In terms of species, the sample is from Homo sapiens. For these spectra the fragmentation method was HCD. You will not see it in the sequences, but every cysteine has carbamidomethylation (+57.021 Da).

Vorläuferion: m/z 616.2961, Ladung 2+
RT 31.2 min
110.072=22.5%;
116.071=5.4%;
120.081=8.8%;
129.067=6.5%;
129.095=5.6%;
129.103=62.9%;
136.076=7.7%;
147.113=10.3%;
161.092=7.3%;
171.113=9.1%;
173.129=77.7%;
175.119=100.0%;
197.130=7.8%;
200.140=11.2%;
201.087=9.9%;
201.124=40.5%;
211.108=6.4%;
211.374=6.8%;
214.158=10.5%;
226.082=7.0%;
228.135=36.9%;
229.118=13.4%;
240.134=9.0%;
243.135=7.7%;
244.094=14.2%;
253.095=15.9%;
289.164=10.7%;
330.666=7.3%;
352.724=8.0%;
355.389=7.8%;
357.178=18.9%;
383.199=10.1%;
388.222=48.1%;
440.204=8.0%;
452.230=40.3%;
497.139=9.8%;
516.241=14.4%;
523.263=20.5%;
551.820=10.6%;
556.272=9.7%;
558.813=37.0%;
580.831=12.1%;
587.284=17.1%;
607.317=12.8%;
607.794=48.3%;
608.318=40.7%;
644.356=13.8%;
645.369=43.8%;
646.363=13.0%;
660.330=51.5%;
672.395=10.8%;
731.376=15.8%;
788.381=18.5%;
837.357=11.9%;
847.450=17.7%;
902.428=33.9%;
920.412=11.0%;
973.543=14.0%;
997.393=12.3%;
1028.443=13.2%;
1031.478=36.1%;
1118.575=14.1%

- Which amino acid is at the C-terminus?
  The residue is arginine (R).

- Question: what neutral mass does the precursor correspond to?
  Mass (neutral) 1230.578 Da, computed as (m/z − 1.00728) × 2.

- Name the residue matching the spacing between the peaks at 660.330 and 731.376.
  They sit 71.046 apart, and that matches alanine (A) (residue mass 71.037).

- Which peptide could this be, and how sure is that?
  {"SLENGAHAYNR": "99%"}

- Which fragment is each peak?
  H immonium 110.072
Y immonium 136.076
a2 173.129
y1 175.119
b2 201.124
y2 289.164
y5(2+) 330.666
LEN internal 357.178
y3 452.230
y9(2+) 516.241
y4 523.263
p-NH3(2+) 607.794
y5 660.330
y6 731.376
y7 788.381
y8 902.428
y9 1031.478